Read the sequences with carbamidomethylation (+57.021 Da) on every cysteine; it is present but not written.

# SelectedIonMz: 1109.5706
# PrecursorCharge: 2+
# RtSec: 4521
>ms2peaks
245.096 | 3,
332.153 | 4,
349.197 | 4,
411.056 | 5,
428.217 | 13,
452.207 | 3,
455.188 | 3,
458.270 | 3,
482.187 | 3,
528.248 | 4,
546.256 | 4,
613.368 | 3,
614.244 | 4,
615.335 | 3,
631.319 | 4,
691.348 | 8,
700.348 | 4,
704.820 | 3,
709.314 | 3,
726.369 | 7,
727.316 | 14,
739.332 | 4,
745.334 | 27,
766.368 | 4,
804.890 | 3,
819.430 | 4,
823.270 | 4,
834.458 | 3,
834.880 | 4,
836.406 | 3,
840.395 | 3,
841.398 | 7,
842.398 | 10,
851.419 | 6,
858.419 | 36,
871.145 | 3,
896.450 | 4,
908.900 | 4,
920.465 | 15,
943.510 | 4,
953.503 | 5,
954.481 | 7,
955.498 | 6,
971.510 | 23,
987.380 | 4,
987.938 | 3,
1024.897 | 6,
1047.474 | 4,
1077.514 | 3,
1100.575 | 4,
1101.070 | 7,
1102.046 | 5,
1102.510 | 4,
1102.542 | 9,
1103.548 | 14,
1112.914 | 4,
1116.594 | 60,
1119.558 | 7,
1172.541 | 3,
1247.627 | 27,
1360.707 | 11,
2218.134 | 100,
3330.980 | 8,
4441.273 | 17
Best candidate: LNEASTELIMPVTQNEVTTK (fairly high, 90%)
Modifications: none | Calculated monoisotopic mass: 2217.1199 Da | Precursor mass error: +3.1 ppm | Bonds covered: 8 of 19 | Protein: Tripeptidyl-peptidase 2 homolog (tpp2, Q9UT05) | Protein positions: 705-724 | Species: Schizosaccharomyces pombe | Residues whose order the peaks leave open: L1-A4, S5-E7, P11-V12, N15-K20
Interpreted peaks: 2218.134 is precursor; 1116.594 is y10; 858.419 is b8; 745.334 is b7; 1247.627 is y11; 971.510 is b9; 920.465 is y8; 727.316 is b7-H2O; 428.217 is b4; 1360.707 is y12; 1102.542 is b10; 691.348 is y6; 1101.070 is precursor-NH3^2+; 841.398 is b8-NH3; 954.481 is b9-NH3; 953.503 is b9-H2O; 943.510 is a9; 1100.575 is precursor-H2O^2+; 819.430 is y7; 840.395 is b8-H2O

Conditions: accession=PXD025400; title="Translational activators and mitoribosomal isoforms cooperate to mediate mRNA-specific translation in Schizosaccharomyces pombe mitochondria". Sample species: Schizosaccharomyces pombe 927. Conditions of this sample: material: mitochondria; extract: anti-cMyc immunoprecipitate. Proteolysis was carried out with trypsin. The mass spectrometer was timsTOF Pro.